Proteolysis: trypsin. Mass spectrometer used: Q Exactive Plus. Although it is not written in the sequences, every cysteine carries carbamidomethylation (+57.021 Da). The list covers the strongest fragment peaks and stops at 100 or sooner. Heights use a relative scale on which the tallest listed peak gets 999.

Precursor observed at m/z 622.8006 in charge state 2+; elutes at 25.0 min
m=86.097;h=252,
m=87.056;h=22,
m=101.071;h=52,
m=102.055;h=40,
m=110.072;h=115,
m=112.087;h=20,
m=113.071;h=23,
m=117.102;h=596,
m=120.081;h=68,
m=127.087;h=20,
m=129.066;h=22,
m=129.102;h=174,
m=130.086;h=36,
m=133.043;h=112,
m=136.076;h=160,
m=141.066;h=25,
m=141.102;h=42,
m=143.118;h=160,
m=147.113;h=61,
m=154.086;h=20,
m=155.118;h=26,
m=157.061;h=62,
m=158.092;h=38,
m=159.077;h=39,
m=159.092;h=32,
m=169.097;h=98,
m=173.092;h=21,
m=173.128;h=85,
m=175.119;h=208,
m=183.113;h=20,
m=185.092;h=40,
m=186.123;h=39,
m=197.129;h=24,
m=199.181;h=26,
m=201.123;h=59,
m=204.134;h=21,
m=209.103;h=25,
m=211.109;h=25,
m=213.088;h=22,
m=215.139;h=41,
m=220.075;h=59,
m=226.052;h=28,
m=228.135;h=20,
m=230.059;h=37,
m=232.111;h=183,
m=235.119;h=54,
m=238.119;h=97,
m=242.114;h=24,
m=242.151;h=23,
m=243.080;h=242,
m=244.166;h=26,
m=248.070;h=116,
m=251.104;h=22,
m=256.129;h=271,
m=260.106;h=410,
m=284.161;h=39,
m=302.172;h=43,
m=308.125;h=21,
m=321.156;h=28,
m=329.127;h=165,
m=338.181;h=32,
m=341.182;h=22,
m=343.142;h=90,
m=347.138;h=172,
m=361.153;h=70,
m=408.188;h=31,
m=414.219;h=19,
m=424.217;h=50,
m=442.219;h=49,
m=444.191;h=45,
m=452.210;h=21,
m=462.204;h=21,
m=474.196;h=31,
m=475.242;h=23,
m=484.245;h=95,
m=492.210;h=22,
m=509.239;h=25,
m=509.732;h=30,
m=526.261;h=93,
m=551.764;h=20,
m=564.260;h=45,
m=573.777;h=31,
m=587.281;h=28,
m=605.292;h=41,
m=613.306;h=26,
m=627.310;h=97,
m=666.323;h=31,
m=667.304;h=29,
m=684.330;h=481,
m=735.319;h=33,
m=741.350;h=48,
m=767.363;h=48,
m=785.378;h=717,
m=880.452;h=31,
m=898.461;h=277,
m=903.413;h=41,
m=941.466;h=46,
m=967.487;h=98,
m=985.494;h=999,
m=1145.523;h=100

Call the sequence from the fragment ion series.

With m/z 622.8006 and charge 2+, the precursor has a neutral mass of 1243.587 Da.

y series | from C-terminus | start H2O + H+ (19.018):
y1 175.119: +156.101 = R
y2 338.181: +163.062 = Y
y4 526.261: +188.080 = possibly G + M, or S + T
y5 627.310: +101.049 = T
y6 684.330: +57.020 = G
y7 785.378: +101.048 = T
y8 898.461: +113.083 = L/I
y9 985.494: +87.033 = S
y10 1145.523: +160.029 = C(+57.02)
Remainder from the last y ion to MH+: 99.07 = V

The b ladder begins at 1.007 (a proton) and is read from the N-terminus:
b2 260.106: +259.099 = possibly C(+57.02) + V, or M + Q
b3 347.138: +87.032 = S

That gives VCSLTGT<gap 188.080>YR; these steps do not settle the rest. Any L could be I.

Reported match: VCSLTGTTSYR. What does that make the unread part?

188.080: TS, 188.080 by calculation
The whole peptide comes to 1243.587 Da, against 1243.587 measured.

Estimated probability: 0.99
What each peak is:
86.097	immonium L/I
112.087	immonium R-NH3
133.043	immonium C(cam)
136.076	immonium Y
141.066	internal TG-H2O
158.092	y1-NH3
159.077	internal TG
173.128	internal SL-CO
175.119	y1
183.113	internal SL-H2O
197.129	internal LT-H2O
201.123	internal SL
215.139	internal LT
220.075	internal CS-CO
230.059	internal CS-H2O
232.111	a2
248.070	internal CS
251.104	internal SY
260.106	b2
284.161	internal SLT-H2O
302.172	internal SLT
321.156	y2-NH3
329.127	b3-H2O
338.181	y2
343.142	internal CSL-H2O
347.138	b3
361.153	internal CSL
408.188	y3-NH3
462.204	internal CSLT
484.245	y9-H2O 2+
509.239	y4-NH3
526.261	y4
564.260	y10-H2O 2+
627.310	y5
666.323	y6-H2O
667.304	y6-NH3
684.330	y6
767.363	y7-H2O
785.378	y7
880.452	y8-H2O
898.461	y8
967.487	y9-H2O
985.494	y9
1145.523	y10